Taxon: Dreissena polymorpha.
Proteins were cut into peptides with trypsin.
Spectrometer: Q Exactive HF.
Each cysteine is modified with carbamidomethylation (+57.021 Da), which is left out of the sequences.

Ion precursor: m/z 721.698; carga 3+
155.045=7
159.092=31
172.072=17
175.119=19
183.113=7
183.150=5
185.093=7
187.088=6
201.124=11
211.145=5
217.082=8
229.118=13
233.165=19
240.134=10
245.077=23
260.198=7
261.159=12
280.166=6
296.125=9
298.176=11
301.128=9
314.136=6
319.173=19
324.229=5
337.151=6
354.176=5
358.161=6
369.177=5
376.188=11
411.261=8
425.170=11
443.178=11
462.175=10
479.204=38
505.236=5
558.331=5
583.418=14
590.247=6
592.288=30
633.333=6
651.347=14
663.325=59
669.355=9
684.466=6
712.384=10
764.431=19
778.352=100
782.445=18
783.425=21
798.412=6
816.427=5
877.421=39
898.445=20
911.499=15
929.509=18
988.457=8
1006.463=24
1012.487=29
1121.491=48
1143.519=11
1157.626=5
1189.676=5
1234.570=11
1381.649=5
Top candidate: ENKPSIIFIDEVDALCGSR
Est. probability: 99%
Molecular formula: C93H151N25O32S
Matched intensity: 69%
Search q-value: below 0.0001
Observed mass: 2162.072 Da
Peaks accounted for:
155.045=7 none
159.092=31 none
172.072=17 none
175.119=19 y1+
183.113=7 internal-SI-H2O
183.150=5 none
185.093=7 internal-PS
187.088=6 none
201.124=11 internal-SI
211.145=5 none
217.082=8 internal-DE-CO
229.118=13 internal-ID
233.165=19 internal-IF-CO
240.134=10 none
245.077=23 internal-DE
260.198=7 none
261.159=12 internal-IF
280.166=6 internal-PSI-H2O
296.125=9 none
298.176=11 internal-PSI
301.128=9 none
314.136=6 none
319.173=19 y3+
324.229=5 none
337.151=6 none
354.176=5 b3-H2O+
358.161=6 internal-IDE
369.177=5 none
376.188=11 internal-FID
411.261=8 internal-PSII
425.170=11 none
443.178=11 none
462.175=10 y4-NH3+
479.204=38 y4+
505.236=5 none
558.331=5 internal-PSIIF
583.418=14 none
590.247=6 none
592.288=30 y5+
633.333=6 none
651.347=14 b6-H2O+
663.325=59 y6+
669.355=9 b6+
684.466=6 none
712.384=10 none
764.431=19 b7-H2O+
778.352=100 y7+
782.445=18 b7+
783.425=21 none
798.412=6 none
816.427=5 none
877.421=39 y8+
898.445=20 none
911.499=15 b8-H2O+
929.509=18 b8+
988.457=8 y9-H2O+
1006.463=24 y9+
1012.487=29 none
1121.491=48 y10+
1143.519=11 none
1157.626=5 b10+
1189.676=5 none
1234.570=11 y11+
1381.649=5 y12+